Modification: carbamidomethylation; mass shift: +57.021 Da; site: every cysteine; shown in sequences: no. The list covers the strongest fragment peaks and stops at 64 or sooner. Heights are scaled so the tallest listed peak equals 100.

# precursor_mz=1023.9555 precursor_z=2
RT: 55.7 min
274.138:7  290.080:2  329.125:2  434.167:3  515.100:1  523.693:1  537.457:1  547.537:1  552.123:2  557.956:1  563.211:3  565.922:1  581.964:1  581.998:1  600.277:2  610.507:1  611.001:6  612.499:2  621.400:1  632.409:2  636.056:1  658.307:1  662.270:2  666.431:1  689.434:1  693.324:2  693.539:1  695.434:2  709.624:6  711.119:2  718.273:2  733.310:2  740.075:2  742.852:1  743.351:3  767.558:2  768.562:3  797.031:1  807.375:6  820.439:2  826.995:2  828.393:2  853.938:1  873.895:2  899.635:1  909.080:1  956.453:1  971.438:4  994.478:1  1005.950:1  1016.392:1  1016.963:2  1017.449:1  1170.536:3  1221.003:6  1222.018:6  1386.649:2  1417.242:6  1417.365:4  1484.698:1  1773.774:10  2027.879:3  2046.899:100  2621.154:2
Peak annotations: y3 +PAS = 274.138, y4 +C = 434.167, y5 +E = 563.211, y6 +V = 662.270, y7 +A = 733.310, b5 = 600.277, b7 +ID = 828.393, b10 +DIN = 1170.536, b13^2 +SGA = 693.324, b14 +V = 1484.698, b14^2 = 742.852, b15^2 +E = 807.375, b16 +C = 1773.774, b18^2 +PA = 971.438, p = 2046.899
Shortlist:
#1 HPHDIIDDINSGAVECPAS - 90%
PTMs: only the fixed ones
Mass error: -7.2 ppm
Intensity explained: 59%
Bond coverage: 9 of 18
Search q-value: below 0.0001
Measured neutral mass: 2045.896 Da
Order taken from the database: H1-I5, I6-D7, D8-N10, S11-G12, P17-A18

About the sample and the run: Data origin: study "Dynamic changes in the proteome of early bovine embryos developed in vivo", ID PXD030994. Source species: Bos taurus. The digest was prepared with trypsin. MS instrument: timsTOF Pro.